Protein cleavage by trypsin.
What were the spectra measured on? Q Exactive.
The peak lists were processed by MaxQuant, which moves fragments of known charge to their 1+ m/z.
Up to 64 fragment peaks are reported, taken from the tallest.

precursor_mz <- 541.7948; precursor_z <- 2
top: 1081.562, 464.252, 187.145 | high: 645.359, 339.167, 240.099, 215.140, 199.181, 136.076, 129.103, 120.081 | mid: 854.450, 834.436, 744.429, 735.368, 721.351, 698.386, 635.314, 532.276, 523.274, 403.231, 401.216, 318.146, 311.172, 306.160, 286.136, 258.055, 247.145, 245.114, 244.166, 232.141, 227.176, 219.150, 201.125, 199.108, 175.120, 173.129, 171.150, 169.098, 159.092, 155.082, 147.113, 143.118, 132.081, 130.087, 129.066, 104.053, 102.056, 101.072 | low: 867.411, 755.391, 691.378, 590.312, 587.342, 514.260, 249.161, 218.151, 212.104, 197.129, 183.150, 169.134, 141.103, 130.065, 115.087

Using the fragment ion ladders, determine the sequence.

With m/z 541.7948 and charge 2+, the precursor has a neutral mass of 1081.575 Da.

y ladder (C-terminus first), start = water + proton (19.018):
y1 147.113: +128.095 = K
y2 218.151: +71.038 = A
y4 403.231: +185.080 = a gap, perhaps A + N, or G + Q
y5 532.276: +129.045 = E
y6 645.359: +113.083 = L/I
y7 744.429: +99.070 = V
Difference between MH+ and the last y ion: 338.15 = unidentified residues

Beginning at a proton (1.007), read the b ions from the N-terminus:
b(n) 240.099: +239.092 = unidentified residues
b(n) 339.167: +99.068 = V

The steps fix <239.092>VVLE<185.080>AK, where a mass stands for residues that they leave open. Each L may be isoleucine.

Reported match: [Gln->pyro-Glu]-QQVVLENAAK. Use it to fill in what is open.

[Gln->pyro-Glu]-QQ accounts for the 239.092 gap (calc. 239.091).
NA accounts for the 185.080 gap (calc. 185.080).
Peptide mass: 1081.577 Da (calculated).

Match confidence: firm, 99%
Identified fragments:
147.113,y1
218.151,y2
403.231,y4
532.276,y5
645.359,y6
744.429,y7
240.099,b2
339.167,b3
129.103,y1-H2O
130.087,y1-NH3
201.125,y2-NH3
514.260,y5-H2O
212.104,a2
311.172,a3
101.072,imm. Q
102.056,imm. E